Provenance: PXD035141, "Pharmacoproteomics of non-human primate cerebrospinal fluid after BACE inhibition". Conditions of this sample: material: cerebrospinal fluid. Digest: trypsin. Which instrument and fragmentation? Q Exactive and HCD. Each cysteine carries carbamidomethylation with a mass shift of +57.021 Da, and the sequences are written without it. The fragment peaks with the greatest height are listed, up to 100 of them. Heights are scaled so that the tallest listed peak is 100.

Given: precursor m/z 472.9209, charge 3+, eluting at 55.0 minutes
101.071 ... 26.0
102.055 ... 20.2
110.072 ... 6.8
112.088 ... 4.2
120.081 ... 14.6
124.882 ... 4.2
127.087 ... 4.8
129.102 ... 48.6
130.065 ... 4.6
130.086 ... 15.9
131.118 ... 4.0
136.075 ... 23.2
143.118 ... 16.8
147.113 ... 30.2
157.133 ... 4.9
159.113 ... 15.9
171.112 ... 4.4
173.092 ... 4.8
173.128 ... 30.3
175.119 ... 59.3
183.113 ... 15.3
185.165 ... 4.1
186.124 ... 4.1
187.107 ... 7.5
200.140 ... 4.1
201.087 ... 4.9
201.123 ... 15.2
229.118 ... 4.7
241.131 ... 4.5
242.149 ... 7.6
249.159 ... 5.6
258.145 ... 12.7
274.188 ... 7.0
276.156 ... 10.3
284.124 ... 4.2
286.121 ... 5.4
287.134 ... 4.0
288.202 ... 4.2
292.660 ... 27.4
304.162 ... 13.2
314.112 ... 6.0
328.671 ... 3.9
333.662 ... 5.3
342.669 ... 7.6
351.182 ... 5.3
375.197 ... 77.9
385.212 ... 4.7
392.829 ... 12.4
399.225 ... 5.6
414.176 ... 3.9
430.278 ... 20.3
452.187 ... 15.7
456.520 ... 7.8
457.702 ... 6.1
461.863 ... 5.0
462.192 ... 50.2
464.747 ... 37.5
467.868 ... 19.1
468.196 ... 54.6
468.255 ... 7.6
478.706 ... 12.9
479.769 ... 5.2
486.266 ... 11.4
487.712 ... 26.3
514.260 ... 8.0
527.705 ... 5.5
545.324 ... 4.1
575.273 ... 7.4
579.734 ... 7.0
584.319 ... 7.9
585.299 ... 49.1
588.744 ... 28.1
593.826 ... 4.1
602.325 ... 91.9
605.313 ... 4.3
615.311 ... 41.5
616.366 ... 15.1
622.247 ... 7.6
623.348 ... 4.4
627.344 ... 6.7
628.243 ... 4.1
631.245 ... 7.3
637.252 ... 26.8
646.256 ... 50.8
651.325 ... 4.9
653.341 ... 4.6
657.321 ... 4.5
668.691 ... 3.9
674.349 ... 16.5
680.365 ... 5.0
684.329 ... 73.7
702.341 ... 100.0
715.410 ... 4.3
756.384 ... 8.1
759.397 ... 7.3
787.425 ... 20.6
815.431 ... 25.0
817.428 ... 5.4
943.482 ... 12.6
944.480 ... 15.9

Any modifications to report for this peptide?
None to report.

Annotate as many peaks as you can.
[(175.119, "y1"), (304.162, "y2"), (375.197, "y3"), (602.325, "y5"), (715.410, "y6"), (486.266, "b4"), (615.311, "b5"), (702.341, "b6"), (815.431, "b7"), (943.482, "b8"), (287.134, "y2-NH3"), (584.319, "y5-H2O"), (585.299, "y5-NH3"), (292.660, "y5-H2O++"), (468.255, "b4-H2O"), (684.329, "b6-H2O"), (342.669, "b6-H2O++"), (674.349, "a6"), (787.425, "a7"), (101.071, "Q immonium"), (102.055, "E immonium"), (112.088, "R-NH3 immonium")]

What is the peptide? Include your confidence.
RELSESLQVAER
Confidence: 0.99

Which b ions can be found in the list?
b4, b5, b6, b7 and b8.

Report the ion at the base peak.
The peak at m/z 702.341 is b6: the first 6 residues (RELSES), charge 1+.